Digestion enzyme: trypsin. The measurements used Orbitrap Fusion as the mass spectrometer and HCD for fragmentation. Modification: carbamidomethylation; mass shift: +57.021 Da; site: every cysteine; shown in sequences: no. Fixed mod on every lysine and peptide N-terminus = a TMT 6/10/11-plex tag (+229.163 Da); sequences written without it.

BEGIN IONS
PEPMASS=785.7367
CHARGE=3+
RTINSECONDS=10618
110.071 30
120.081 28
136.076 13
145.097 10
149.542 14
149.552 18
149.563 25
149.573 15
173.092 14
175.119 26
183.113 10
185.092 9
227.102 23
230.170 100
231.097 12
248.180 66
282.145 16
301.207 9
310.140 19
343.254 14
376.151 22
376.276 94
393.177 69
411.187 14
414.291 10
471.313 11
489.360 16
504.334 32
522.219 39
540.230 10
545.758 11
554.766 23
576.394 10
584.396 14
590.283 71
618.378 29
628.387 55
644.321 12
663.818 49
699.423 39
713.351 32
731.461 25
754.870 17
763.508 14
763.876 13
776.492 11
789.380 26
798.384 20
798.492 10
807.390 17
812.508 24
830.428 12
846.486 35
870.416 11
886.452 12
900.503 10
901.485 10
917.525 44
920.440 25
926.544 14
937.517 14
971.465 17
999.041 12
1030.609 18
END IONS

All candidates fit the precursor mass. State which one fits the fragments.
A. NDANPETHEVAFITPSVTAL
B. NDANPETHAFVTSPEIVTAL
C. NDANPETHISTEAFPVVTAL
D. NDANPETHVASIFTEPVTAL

The answer is NDANPETHAFVTSPEIVTAL, option B.

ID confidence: near certain, 99%
Peaks accounted for:
644.32 → b4
870.42 → b6 +PE
971.47 → b7 +T
554.77 → b8^2+ +H
590.28 → b9^2+ +A
663.82 → b10^2+ +F
713.35 → b11^2+ +V
763.88 → b12^2+ +T
807.39 → b13^2+ +S
920.44 → b15^2+ +PE
545.76 → b8-H2O^2+
754.87 → b12-H2O^2+
798.38 → b13-H2O^2+
110.07 → immonium H
120.08 → immonium F
230.17 → whole tag